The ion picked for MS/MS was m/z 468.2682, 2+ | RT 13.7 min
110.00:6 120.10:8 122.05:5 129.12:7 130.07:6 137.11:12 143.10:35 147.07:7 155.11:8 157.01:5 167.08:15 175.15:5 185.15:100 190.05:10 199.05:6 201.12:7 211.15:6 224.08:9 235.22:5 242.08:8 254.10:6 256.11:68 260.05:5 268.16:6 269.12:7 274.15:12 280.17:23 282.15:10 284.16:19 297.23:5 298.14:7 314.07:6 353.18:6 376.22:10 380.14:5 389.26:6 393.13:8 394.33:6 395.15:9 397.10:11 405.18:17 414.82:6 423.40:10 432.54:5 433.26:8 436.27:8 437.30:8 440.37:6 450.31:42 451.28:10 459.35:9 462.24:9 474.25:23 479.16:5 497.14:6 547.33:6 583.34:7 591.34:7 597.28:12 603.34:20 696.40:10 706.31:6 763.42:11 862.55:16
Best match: IAAPE[+57.0215]LHK
Confidence: high, 85%
Mods: carbamidomethylation on E5 | Matched intensity: 37% | Species: Homo sapiens
Assigned peaks: 110.00 is immonium H, 129.12 is y1-H2O, 147.07 is y1, 157.01 is a2, 167.08 is b2-H2O, 185.15 is b2, 256.11 is b3, 284.16 is y2, 353.18 is b4, 376.22 is y6++, 380.14 is y3-NH3, 395.15 is b7++, 397.10 is y3, 459.35 is prec-H2O++, 583.34 is y4

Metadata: The sample was taken from Homo sapiens. The sample: strain: HEK293 Flp-In T-REx; material: whole cell lysate; medium: SILAC DMEM high glucose with 10% dialyzed FBS; time: 72 h after siRNA transfection; silac mix: TRABD siRNA versus non-targeting siRNA. Protein cleavage by trypsin. Fragmentation: HCD; instrument: Orbitrap Ascend. Fragments were measured at unit resolution, so match them within 0.5 m/z.